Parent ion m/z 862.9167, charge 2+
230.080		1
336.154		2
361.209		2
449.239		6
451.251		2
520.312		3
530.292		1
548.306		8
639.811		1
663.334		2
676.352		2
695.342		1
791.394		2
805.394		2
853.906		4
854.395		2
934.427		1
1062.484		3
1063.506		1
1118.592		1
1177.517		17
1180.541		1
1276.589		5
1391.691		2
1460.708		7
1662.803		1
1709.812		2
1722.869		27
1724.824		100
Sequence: YTALVDQEEK[Carboxymethyl]EDVK
Estimated confidence: leaning, 70%
Lower-ranked matches: -
Precursor neutral mass: 1723.819 Da
Fragment ions: 336.154 b3, 361.209 y3, 449.239 b4, 520.312 a5, 530.292 b5-H2O, 548.306 b5, 663.334 b6, 676.352 y5, 695.342 y11²⁺, 791.394 b7, 805.394 y6, 853.906 p-H2O²⁺, 854.395 p-NH3²⁺, 934.427 y7, 1062.484 y8, 1177.517 y9, 1276.589 y10, 1460.708 y12, 1724.824 p

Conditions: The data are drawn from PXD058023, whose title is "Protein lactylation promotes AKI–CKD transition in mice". Sample origin: Mus musculus. The peptides come from proteins digested with trypsin. Mass spectrometer: timsTOF Pro. Multiply charged fragments may be listed at their singly charged m/z, since the data were charge-deconvoluted.